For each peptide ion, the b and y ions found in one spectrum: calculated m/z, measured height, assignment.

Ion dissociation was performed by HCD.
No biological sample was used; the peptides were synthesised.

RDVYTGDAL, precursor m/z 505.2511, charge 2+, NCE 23
132.102 39 y1+
203.139 22 y2+
318.166 6 y3+
371.204 6 b3+
375.187 2 y4+
404.185 15 b7++
439.704 19 b8++
476.235 4 y5+
534.267 25 b4+
635.315 20 b5+
639.298 1 y6+
692.336 10 b6+
807.363 100 b7+
878.400 99 b8+

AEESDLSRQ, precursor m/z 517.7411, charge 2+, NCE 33
147.076 6 y1+
201.087 72 b2+
303.178 7 y2+
330.130 5 b3+
390.210 39 y3+
503.294 42 y4+
618.321 41 y5+
705.353 88 y6+
834.395 100 y7+

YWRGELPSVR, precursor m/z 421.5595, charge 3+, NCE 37
175.119 39 y1+
229.640 20 y4++
274.187 9 y2+
346.661 2 b5++
350.150 5 b2+
361.219 54 y3+
457.264 10 y8++
458.272 100 y4+
506.251 7 b3+
550.304 24 y9++
563.273 6 b4+
571.356 6 y5+
692.315 54 b5+
757.420 7 y7+
805.399 4 b6+

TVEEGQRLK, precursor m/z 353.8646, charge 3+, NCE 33
147.113 46 y1+
201.123 43 b2+
260.197 12 y2+
301.193 16 y5++
416.298 24 y3+
430.235 8 y7++
544.357 15 y4+
601.378 100 y5+
730.421 59 y6+
859.463 27 y7+

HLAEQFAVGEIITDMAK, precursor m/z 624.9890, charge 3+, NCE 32
147.113 13 y1+
218.150 13 y2+
251.150 17 b2+
290.148 18 b5++
322.187 5 b3+
349.190 15 y3+
363.682 30 b6++
399.201 27 b7++
448.735 6 b8++
451.230 10 b4+
464.217 19 y4+
477.246 4 b9++
565.265 57 y5+
579.289 96 b5+
678.349 78 y6+
726.357 73 b6+
791.433 33 y7+
797.394 100 b7+
896.462 18 b8+
920.476 13 y8+
953.484 10 b9+
977.497 95 y9+
1076.566 31 y10+
1082.526 28 b10+
1147.603 7 y11+

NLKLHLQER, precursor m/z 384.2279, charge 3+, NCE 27
175.119 9 y1+
228.134 5 b2+
273.156 5 y4++
303.690 4 b5++
304.162 7 y2+
341.685 39 y5++
398.227 28 y6++
432.220 31 y3+
462.275 100 y7++
469.313 2 b4+
518.817 48 y8++
545.304 38 y4+
606.372 6 b5+
682.363 33 y5+
795.447 12 y6+

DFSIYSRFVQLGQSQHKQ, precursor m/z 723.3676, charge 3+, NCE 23
147.076 27 y1+
263.103 35 b2+
275.171 15 y2+
314.164 2 y5++
350.135 31 b3+
378.193 3 y6++
406.704 9 y7++
412.230 7 y3+
435.211 7 b7++
463.246 12 y8++
508.745 3 b8++
527.275 7 y9++
540.289 3 y4+
558.280 8 b9++
576.810 3 y10++
622.309 25 b10++
626.282 3 b5+
627.321 11 y5+
650.344 5 y11++
678.851 7 b11++
707.362 5 b12++
728.394 6 y12++
755.379 9 y6+
771.910 30 y13++
812.401 36 y7+
853.442 100 y14++
909.984 31 y15++
925.485 18 y8+
947.466 12 b16++
953.500 97 y16++
1011.513 10 b17++
1016.484 6 b8+
1053.544 9 y9+
1115.552 11 b9+
1243.611 7 b10+

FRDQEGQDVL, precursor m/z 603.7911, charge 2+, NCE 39
132.102 13 y1+
231.170 7 y2+
304.177 9 b2+
338.656 3 b5++
367.167 6 b6++
419.204 18 b3+
431.196 1 b7++
488.710 2 b8++
547.262 17 b4+
676.305 31 b5+
733.326 21 b6+
861.385 13 b7+
976.412 100 b8+
1075.480 2 b9+

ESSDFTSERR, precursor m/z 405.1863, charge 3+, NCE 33
166.114 14 y2++
175.119 25 y1+
217.082 2 b2+
274.151 9 y4++
324.675 27 y5++
331.220 9 y2+
398.209 100 y6++
455.723 44 y7++
499.239 47 y8++
542.755 16 y9++
547.295 6 y4+
648.342 5 y5+

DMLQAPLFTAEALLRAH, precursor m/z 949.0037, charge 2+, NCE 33
156.077 53 y1+
247.075 61 b2+
360.159 48 b3+
383.215 11 y3+
488.217 22 b4+
496.299 9 y4+
559.254 20 b5+
564.812 6 y10++
609.383 10 y5+
669.880 34 y12++
680.420 15 y6+
705.399 6 y13++
809.463 16 y7+
880.500 16 y8+
981.548 36 y9+
1128.616 26 y10+
1241.700 8 y11+
1338.753 100 y12+
1409.790 22 y13+

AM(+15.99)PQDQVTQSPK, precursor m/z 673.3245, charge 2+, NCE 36
147.113 6 y1+
219.080 29 b2+
244.166 43 y2+
331.198 30 y3+
459.256 10 y4+
515.762 2 y9++
560.304 45 y5+
564.288 78 y10++
659.372 17 y6+
787.431 22 y7+
902.458 70 y8+
1030.516 27 y9+
1127.569 100 y10+